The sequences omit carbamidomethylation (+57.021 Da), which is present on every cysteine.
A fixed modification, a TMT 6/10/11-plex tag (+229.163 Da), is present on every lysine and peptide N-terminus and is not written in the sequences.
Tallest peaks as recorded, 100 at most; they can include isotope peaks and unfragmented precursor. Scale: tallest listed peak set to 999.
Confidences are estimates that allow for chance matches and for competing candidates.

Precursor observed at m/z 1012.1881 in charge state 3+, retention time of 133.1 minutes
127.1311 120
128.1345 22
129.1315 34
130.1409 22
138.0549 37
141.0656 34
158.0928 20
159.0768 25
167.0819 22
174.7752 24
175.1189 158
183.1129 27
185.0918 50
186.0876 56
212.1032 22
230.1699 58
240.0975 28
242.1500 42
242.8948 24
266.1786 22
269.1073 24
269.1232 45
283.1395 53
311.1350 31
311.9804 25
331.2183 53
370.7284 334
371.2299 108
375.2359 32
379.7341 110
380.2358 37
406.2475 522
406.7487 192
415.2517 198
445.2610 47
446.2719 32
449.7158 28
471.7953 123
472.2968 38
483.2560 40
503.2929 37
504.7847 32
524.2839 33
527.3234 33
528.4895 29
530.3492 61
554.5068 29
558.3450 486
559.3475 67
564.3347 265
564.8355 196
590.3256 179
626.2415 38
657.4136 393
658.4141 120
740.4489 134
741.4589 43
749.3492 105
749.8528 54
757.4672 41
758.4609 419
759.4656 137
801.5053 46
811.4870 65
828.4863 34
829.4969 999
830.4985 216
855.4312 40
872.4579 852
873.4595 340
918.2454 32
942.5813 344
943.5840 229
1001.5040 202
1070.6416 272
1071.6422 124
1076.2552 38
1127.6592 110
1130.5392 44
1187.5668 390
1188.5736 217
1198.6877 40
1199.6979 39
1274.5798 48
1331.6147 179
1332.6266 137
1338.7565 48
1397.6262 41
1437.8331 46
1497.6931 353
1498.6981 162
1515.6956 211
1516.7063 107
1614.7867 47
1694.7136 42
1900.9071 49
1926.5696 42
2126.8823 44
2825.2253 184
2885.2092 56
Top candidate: TGGLVTALQGAGTVTM[Oxidation]GSGEEPGQSGASLR
Confidence: high
Mods: oxidation on M16
Calculated mass: 3033.5240 Da
Precursor error: +6.1 ppm
Backbone bonds with an ion: 19 of 29
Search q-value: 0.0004
Taxon: Homo sapiens
Precursor neutral mass: 3033.542 Da
Order not shown by the fragments: A11-M16, G17-S18, P22-Q24, S28-L29
Fragment assignments: 829.50: b7, 872.46: y9, 558.35: b4, 758.46: b6, 657.41: b5, 1187.57: y12, 942.58: b8, 873.46: y9 iso1, 1070.64: b9, 943.58: b8 iso1, 1188.57: y12 iso1, 830.50: b7 iso1, 1515.70: y16-CH4SO, 1001.50: y10, 590.33: y6, 1331.61: y14, 175.12: y1, 759.47: b6 iso1, 1332.63: y14 iso1, 740.45: b6-H2O, 1071.64: b9 iso1, 127.13: reporter ion, 658.41: b5 iso1, 1127.66: b10, 371.23: internal GLVT, 1516.71: y16-CH4SO iso1, 559.35: b4 iso1, 811.49: b7-H2O, 530.35: a4, 230.17: tag ion, 186.09: internal QG, 283.14: internal PGQ, 331.22: b1, 1900.91: y21-CH4SO, 1338.76: b13-H2O, 445.26: b3, 1437.83: b14-H2O, 801.51: a7, 1130.54: y11, 741.46: b6-H2O iso1, 242.15: internal LQ, 855.43: y9-NH3, 503.29: y5, 141.07: internal GT-H2O, 129.13: reporter ion, 446.27: y4, 375.24: y3, 159.08: internal GT, 128.13: reporter ion, 130.14: reporter ion, 158.09: y1-NH3

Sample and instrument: Sampled organism(s): Homo sapiens. Conditions of this sample: material: lung tissue; clinical group: never-smoker lung adenocarcinoma without EGFR or ALK alteration; extract: tryptic peptides, high-pH reversed-phase fraction, global proteome; fraction: 5. Cleaved with trypsin. Instrument = Q Exactive; fragmentation = HCD.